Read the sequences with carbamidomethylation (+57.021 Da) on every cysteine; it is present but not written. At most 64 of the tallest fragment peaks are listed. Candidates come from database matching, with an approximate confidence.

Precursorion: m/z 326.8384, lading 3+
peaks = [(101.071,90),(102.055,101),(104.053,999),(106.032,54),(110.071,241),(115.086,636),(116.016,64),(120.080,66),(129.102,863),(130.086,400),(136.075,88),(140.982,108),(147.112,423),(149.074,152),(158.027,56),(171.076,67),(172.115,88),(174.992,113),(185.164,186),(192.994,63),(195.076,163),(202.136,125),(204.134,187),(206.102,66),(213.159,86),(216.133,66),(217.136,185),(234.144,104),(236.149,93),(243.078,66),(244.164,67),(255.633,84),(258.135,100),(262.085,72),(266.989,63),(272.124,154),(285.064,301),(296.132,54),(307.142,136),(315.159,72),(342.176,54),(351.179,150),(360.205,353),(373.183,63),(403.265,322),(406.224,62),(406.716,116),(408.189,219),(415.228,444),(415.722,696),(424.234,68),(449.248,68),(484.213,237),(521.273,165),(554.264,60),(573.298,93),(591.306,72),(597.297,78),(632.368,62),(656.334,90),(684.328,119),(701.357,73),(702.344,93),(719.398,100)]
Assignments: 147.112 is y1 | 234.144 is y2 | 632.368 is y5 | 719.398 is y6 | 360.205 is y6^2 | 424.234 is y7^2 | 373.183 is b6^2 | 129.102 is y1-H2O | 130.086 is y1-NH3 | 216.133 is y2-H2O | 415.228 is y7-H2O^2 | 415.722 is y7-NH3^2 | 243.078 is b2-NH3 | 408.189 is b7-NH3^2 | 101.071 is imm. Q | 102.055 is imm. E | 104.053 is imm. M
Rank 1: MQSERLSK
Probability correct: 98%
Formula: C39H71N13O14S | Matched intensity: 47% | Precursor neutral mass: 977.493 Da

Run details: Sample from Homo sapiens. Protein cleavage by trypsin. Fragmentation was carried out by HCD.